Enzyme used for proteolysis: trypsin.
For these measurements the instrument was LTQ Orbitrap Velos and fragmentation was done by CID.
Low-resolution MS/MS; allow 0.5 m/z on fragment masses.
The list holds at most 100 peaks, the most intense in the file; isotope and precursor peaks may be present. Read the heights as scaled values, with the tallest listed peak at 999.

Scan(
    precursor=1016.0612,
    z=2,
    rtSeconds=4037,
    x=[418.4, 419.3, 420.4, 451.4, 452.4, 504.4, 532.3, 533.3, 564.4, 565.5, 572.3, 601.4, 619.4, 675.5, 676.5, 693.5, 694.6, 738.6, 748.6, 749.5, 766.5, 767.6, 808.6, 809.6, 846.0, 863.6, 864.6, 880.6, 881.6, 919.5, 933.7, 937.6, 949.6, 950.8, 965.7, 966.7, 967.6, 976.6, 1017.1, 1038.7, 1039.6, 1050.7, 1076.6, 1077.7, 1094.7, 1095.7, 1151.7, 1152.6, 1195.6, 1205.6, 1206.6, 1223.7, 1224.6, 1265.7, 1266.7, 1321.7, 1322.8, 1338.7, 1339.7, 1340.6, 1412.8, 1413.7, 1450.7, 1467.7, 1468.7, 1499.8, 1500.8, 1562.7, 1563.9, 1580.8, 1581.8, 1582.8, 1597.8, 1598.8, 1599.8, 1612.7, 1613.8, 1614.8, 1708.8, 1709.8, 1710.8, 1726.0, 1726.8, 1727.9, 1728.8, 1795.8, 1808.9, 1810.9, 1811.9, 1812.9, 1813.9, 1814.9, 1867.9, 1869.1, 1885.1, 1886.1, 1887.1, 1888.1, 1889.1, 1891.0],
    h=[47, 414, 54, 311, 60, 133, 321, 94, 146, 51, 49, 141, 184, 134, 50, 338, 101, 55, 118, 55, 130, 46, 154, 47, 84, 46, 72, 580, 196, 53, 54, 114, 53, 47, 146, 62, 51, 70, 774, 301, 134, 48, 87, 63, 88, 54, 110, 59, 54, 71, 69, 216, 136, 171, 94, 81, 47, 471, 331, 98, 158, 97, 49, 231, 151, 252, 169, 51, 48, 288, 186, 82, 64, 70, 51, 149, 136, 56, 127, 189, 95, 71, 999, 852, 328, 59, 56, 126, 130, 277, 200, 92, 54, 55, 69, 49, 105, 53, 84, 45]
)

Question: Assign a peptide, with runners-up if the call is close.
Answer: (itraq8)-NLSFNITEDELK(itraq8)
Reliability: 0.99

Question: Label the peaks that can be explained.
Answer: b1+ = 419.3, b1+ M+1 = 420.4, y1+ = 451.4, y1+ M+1 = 452.4, a2+ = 504.4, b2+ = 532.3, b2+ M+1 = 533.3, y2+ = 564.4, y2+ M+1 = 565.5, b3-H2O+ = 601.4, b3+ = 619.4, y3-H2O+ = 675.5, y3-H2O+ M+1 = 676.5, y3+ = 693.5, y3+ M+1 = 694.6, b4-H2O+ = 748.6, b4+ = 766.5, b4+ M+1 = 767.6, y4+ = 808.6, y4+ M+1 = 809.6, b5-NH3+ = 863.6, b5+ = 880.6, b5+ M+1 = 881.6, y5-H2O+ = 919.5, y5+ = 937.6, b6-NH3+ = 976.6, y6+ = 1038.7, y6+ M+1 = 1039.6, b7-H2O+ = 1076.6, b7+ = 1094.7, b7+ M+1 = 1095.7, y7+ = 1151.7, y7+ M+1 = 1152.6, a8+ = 1195.6, b8-H2O+ = 1205.6, b8+ = 1223.7, b8+ M+1 = 1224.6, y8+ = 1265.7, y8+ M+1 = 1266.7, b9-NH3+ = 1321.7, b9-NH3+ M+1 = 1322.8, b9+ = 1338.7, b9+ M+1 = 1339.7, y9+ = 1412.8, y9+ M+1 = 1413.7, b10-NH3+ = 1450.7, b10+ = 1467.7, b10+ M+1 = 1468.7, y10+ = 1499.8, y10+ M+1 = 1500.8, b11-H2O+ = 1562.7, b11+ = 1580.8, b11+ M+1 = 1581.8